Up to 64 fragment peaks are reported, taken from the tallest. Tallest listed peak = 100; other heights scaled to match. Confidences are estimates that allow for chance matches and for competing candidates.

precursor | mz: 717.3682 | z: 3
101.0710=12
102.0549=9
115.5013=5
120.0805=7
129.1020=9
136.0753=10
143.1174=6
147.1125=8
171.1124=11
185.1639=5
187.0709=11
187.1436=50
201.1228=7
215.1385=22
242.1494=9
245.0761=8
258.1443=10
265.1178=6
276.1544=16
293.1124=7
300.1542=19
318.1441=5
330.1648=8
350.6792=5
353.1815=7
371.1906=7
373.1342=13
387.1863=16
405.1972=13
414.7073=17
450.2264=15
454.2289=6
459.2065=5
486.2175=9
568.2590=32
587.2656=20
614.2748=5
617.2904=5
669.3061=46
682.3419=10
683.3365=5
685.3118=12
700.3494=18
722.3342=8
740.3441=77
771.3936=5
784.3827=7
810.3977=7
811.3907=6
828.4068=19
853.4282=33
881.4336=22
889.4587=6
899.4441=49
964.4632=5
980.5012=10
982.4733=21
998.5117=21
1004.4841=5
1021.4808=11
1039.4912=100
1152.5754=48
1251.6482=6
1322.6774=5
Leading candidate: TLDEQLQAVIGEIATYEEK, probability 99%
PTMs: none; Elemental formula: C94H152N22O35; Error: +1.7 ppm; Bonds covered: 17 of 18; From protein: Flagellar export protein FliJ (GXM18_07570, A0ABX6J9J6); Residues: 11-29; Protein's organism: Blautia producta; Measured neutral mass: 2149.083 Da; Order not shown by the fragments: T1-L2
Fragment matches:
| m/z | ion |
|---|---|
| 147.1125 | y1+ |
| 276.1544 | y2+ |
| 405.1972 | y3+ |
| 568.2590 | y4+ |
| 669.3061 | y5+ |
| 740.3441 | y6+ |
| 853.4282 | y7+ |
| 982.4733 | y8+ |
| 1039.4912 | y9+ |
| 1152.5754 | y10+ |
| 1251.6482 | y11+ |
| 1322.6774 | y12+ |
| 215.1385 | b2+ |
| 330.1648 | b3+ |
| 459.2065 | b4+ |
| 587.2656 | b5+ |
| 700.3494 | b6+ |
| 828.4068 | b7+ |
| 899.4441 | b8+ |
| 998.5117 | b9+ |
| 129.1020 | y1-H2O+ |
| 258.1443 | y2-H2O+ |
| 387.1863 | y3-H2O+ |
| 722.3342 | y6-H2O+ |
| 964.4632 | y8-H2O+ |
| 1021.4808 | y9-H2O+ |
| 682.3419 | b6-H2O+ |
| 810.3977 | b7-H2O+ |
| 881.4336 | b8-H2O+ |
| 980.5012 | b9-H2O+ |
| 187.1436 | a2+ |
| 143.1174 | int(AV-CO) |
| 171.1124 | int(AV) |
| 187.0709 | int(GE) |
| 242.1494 | int(QL) |
| 245.0761 | int(DE) |
| 265.1178 | int(TY) |
| 293.1124 | int(YE) |
| 300.1542 | int(IGE) |
| 353.1815 | int(EQL-H2O) |
| 371.1906 | int(EQL) |
| 373.1342 | int(DEQ) |
| 486.2175 | int(LDEQ) |
| 101.0710 | Imm-Q |
| 102.0549 | Imm-E |
| 136.0753 | Imm-Y |

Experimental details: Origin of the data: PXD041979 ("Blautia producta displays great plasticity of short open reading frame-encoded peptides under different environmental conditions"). The sample was prepared from Blautia producta ATCC 27340 = DSM 2950. Recorded for this sample: strain: DSM 2950; genome: CP039126; material: cells; time: exponential phase; medium: YCFA; extract: low-molecular-weight fraction, basic depletion (ACN/TEAB). Protein digestion was performed with trypsin. The peptide ions were fragmented by HCD.